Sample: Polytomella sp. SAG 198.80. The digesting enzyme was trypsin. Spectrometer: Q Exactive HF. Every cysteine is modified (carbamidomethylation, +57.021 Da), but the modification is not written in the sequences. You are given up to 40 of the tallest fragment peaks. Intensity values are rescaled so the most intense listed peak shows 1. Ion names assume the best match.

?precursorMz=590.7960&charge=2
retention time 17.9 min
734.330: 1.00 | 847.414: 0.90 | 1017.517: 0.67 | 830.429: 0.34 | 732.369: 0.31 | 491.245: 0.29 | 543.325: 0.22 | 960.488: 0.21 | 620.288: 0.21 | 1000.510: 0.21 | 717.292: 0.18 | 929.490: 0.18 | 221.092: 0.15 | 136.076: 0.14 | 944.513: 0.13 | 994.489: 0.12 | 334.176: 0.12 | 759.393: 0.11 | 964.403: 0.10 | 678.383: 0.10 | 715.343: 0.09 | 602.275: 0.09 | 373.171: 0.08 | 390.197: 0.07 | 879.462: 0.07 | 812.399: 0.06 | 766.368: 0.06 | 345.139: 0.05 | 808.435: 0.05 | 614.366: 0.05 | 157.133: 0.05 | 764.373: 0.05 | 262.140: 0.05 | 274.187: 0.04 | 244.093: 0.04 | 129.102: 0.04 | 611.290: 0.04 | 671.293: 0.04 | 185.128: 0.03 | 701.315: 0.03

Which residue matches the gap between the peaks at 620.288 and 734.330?
Taking the difference yields 114.042, in agreement with asparagine (N), residue mass 114.043.

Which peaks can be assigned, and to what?
y2 +DK (262.140), y3 +Q (390.197), y4 +T (491.245), y5 +E (620.288), y6 +N (734.330), y7 +L (847.414), y9 +GL (1017.517), b2 +YG (221.092), b3 +L (334.176), y1-H2O (129.102), y3-NH3 (373.171), y5-H2O (602.275), internal NE (244.093), internal NET (345.139), imm(Y) (136.076)

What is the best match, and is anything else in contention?
YGLLNETQDK (confidence 0.99)